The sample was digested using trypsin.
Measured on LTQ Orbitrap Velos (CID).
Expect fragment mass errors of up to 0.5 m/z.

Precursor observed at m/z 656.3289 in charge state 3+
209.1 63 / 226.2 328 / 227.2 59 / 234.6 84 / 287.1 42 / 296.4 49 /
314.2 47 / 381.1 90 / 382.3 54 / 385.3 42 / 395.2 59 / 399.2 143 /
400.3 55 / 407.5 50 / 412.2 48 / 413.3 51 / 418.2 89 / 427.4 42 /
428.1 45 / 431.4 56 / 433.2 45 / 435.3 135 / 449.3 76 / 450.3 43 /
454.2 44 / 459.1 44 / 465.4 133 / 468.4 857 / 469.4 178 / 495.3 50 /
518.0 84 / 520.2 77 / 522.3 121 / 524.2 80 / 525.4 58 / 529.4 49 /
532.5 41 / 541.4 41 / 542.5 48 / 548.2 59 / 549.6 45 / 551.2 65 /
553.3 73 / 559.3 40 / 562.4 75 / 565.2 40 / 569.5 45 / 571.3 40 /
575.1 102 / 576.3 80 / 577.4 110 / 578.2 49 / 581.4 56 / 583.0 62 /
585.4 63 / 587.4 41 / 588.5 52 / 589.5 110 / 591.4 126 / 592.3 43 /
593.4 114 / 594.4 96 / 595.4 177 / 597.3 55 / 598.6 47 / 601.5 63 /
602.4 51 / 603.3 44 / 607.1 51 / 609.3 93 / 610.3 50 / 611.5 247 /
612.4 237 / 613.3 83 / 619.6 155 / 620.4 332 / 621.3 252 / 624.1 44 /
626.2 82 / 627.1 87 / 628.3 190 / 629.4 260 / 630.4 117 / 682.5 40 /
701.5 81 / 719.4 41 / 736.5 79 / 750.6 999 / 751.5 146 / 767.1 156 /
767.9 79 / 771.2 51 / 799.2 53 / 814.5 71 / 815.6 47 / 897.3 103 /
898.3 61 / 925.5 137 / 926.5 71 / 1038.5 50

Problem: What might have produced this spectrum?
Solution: HLLAPGPQDIY(+79.97)DVPPVR, probability 0.99

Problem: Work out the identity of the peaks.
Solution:
435.3	b4
465.4	b9(2+)
468.4	y4
469.4	y4 13C
532.5	b5
577.4	y9(2+)
589.5	b6
682.5	y6
750.6	b13(2+)
767.1	y13(2+)
814.5	b8
815.6	b8 13C
897.3	b16(2+)
925.5	y7
926.5	y7 13C
1038.5	y8